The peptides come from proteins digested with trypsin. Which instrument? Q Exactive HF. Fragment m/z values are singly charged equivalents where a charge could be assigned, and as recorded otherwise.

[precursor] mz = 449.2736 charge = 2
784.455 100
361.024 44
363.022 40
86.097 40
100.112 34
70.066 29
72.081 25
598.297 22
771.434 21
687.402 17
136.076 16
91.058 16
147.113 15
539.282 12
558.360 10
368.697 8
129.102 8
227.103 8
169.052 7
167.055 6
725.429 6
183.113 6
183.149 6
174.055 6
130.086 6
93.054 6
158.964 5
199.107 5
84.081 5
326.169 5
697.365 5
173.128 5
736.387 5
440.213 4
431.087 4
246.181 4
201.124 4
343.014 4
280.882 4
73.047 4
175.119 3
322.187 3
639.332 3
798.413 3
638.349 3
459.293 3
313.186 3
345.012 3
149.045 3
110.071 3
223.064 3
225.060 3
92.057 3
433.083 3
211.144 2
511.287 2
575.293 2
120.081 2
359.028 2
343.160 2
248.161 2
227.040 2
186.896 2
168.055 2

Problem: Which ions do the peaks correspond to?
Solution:
- 784.46: y7
- 86.10: Imm-L/I
- 70.07: Imm-P
- 72.08: Imm-V
- 687.40: y6
- 147.11: y1
- 539.28: PEVNV internal
- 558.36: y5
- 129.10: y1-18
- 227.10: PE internal
- 183.15: a2
- 130.09: y1-17
- 199.11: PE-28 internal
- 84.08: Imm-K-17
- 326.17: PEV internal
- 440.21: PEVN internal
- 246.18: y2
- 638.35: PEVNVV internal
- 459.29: y4
- 313.19: VNV internal
- 211.14: b2
- 343.16: EVN internal

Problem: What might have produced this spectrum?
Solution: LPEVNVVK [near certain, 99%]

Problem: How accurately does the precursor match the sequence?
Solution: The calculated m/z is 449.2738, so the error is -0.5 ppm.

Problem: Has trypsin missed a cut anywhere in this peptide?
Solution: Missed cleavages: none.